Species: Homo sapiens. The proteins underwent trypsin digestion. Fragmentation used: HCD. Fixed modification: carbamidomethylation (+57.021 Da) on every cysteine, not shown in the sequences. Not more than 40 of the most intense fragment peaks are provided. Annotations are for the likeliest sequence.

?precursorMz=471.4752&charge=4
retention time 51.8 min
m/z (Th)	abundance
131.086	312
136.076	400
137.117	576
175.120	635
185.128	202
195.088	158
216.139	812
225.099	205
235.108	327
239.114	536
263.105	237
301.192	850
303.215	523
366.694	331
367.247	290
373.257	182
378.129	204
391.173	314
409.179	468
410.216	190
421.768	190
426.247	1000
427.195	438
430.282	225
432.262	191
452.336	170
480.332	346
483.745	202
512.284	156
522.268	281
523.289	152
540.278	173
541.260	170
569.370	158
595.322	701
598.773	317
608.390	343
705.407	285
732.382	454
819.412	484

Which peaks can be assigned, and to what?
175.120 y1 +R | 303.215 y2 +K | 432.262 y3 +E | 595.322 y4 +Y | 732.382 y5 +H | 366.694 y5++ | 819.412 y6 +S | 483.745 y7++ +F | 541.260 y8++ +D | 598.773 y9++ +D | 239.114 b2 +HT | 427.195 b4 +TS | 540.278 b5 +I | 522.268 b5-H2O | 512.284 a5 | 225.099 int. SH | 235.108 int. FS | 263.105 int. FD | 378.129 int. FDD | 136.076 Y immonium

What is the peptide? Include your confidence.
* HTTSIFDDFSHYEKR (secure, 99%)

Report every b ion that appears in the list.
b2, b4 and b5.